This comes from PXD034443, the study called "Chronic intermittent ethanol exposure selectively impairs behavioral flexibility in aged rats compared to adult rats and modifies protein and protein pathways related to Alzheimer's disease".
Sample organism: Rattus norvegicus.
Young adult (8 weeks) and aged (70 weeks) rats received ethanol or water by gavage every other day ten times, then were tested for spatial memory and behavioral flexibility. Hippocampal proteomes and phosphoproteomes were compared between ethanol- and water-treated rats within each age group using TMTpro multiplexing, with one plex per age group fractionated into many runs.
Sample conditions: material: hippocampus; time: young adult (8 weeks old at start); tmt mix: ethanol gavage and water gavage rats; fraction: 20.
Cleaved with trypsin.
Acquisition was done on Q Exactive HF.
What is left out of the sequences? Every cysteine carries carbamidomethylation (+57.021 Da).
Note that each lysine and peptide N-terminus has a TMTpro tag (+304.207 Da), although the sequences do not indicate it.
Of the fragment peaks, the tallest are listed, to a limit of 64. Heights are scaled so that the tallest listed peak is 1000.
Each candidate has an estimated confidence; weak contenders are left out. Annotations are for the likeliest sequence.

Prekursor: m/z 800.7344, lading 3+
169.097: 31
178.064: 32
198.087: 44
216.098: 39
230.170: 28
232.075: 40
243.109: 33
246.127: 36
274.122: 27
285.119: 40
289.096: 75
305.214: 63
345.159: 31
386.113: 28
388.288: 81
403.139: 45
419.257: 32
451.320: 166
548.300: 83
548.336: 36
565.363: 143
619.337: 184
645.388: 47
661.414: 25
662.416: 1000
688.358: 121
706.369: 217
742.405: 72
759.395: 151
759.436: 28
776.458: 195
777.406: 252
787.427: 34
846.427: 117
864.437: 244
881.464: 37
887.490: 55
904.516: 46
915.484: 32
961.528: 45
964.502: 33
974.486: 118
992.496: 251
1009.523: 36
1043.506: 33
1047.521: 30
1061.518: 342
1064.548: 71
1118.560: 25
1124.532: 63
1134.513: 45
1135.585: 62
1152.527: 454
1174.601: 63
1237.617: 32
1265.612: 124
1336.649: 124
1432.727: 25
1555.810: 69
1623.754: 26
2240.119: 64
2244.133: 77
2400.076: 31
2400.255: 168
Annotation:
451.320 y1 +K
565.363 y2 +N
662.416 y3 +P
776.458 y4 +N
904.516 y5 +Q
1064.548 y6 +C
1135.585 y7 +A
419.257 b1 +N
548.300 b2 +E
619.337 b3 +A
706.369 b4 +S
777.406 b5 +A
864.437 b6 +S
992.496 b7 +Q
1152.527 b8 +C
1265.612 b9 +I
1336.649 b10 +A
548.336 y2-NH3
645.388 y3-NH3
759.436 y4-NH3
887.490 y5-NH3
1047.521 y6-NH3
1118.560 y7-NH3
688.358 b4-H2O
759.395 b5-H2O
846.427 b6-H2O
974.486 b7-H2O
1134.513 b8-H2O
964.502 a7
1124.532 a8
1237.617 a9
198.087 internal-SQ-H2O
216.098 internal-SQ
232.075 internal-AC
243.109 internal-QN
246.127 internal-CI-CO
274.122 internal-CI
289.096 internal-QC
345.159 internal-CIA
403.139 internal-CQN
305.214 cleaved tag
Candidate: NEASASQCIACQNPNK (99%)
Molecular formula: C85[13C]14H164N26[15N]4O34S2; Monoisotopic mass: 2399.1819 Da; Mass error: -0.2 ppm; Source protein: E3 SUMO-protein ligase RanBP2 (Ranbp2, A0A8I5YC36); Species: Rattus norvegicus; Residues the ladder does not order: none